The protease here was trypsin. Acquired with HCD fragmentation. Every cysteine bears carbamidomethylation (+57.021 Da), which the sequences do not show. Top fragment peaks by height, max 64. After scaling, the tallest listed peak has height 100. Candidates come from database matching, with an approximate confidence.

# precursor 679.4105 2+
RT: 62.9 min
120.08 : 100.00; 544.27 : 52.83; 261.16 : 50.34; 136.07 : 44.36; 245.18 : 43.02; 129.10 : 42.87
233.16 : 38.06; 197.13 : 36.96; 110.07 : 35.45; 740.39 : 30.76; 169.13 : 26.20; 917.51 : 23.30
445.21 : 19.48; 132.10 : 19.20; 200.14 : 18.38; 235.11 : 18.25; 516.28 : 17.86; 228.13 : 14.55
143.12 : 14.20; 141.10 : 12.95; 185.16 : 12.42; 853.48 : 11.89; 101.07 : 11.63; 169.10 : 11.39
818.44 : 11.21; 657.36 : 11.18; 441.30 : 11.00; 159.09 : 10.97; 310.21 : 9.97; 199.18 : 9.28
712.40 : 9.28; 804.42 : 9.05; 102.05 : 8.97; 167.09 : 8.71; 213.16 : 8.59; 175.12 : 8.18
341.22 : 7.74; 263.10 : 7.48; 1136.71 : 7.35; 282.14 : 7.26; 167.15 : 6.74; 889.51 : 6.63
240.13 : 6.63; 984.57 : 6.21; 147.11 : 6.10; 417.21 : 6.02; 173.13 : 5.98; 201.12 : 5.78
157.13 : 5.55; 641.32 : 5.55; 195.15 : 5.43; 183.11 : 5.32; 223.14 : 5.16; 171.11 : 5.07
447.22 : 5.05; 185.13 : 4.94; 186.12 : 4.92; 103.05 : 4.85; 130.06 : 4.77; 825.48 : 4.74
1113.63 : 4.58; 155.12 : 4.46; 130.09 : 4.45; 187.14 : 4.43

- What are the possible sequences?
  FLLPPSYVPVIL
Confidence: very high, 99%

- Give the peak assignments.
  120.08: imm. F; 544.27: internal PPSYV; 261.16: b2; 136.07: imm. Y; 245.18: y2; 233.16: a2; 917.51: b8; 445.21: internal PPSY; 132.10: y1; 818.44: b7; 441.30: y4; 310.21: internal PVI; 282.14: internal PPS; 889.51: a8; 984.57: y9; 641.32: internal PPSYVP; 447.22: internal PSYV; 1113.63: b10

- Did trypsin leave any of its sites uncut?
  None present.